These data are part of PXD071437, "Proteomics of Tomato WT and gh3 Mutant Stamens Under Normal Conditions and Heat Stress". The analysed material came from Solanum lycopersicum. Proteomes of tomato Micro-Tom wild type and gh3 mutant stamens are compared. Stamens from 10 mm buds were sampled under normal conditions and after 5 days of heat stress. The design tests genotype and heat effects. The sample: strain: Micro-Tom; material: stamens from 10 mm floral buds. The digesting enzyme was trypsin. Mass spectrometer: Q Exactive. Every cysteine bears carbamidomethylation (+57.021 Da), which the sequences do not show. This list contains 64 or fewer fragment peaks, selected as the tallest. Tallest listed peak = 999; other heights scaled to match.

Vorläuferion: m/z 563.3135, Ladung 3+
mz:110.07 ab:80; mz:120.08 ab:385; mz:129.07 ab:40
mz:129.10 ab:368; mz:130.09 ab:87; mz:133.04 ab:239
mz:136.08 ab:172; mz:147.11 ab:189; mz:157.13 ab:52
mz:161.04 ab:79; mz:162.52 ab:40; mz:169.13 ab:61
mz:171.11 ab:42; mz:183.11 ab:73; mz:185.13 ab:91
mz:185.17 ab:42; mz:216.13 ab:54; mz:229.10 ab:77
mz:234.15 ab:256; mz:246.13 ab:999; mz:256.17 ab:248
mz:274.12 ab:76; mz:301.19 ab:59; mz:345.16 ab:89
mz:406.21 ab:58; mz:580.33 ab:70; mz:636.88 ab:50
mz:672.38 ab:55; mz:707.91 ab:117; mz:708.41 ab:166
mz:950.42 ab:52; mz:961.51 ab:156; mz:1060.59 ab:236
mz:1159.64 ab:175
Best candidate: CLAALVVTRPEMLSK 99%
Modified residues: only the fixed ones
Calculated mass: 1686.9161 Da
Mass error: +1.5 ppm
Cleavages seen: 8 of 14
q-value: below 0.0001
Neutral mass: 1686.919 Da
Order not shown by the fragments: C1-L2, T8-L13
Assigned peaks:
y(1)-H2O 129.10
y(1)-NH3 130.09
a(1) 133.04
y(1) 147.11
internal LA-CO 157.13
internal LA 185.13
y(2)-H2O 216.13
y(2) 234.15
a(2) 246.13
internal LAA 256.17
b(2) 274.12
b(3) 345.16
y(10) 2+ 580.33
y(11) 2+ 636.88
y(12) 2+ 672.38
y(13) 2+ 707.91
y(13) 2+ isotope 708.41
y(8) 961.51
y(9) 1060.59
y(10) 1159.64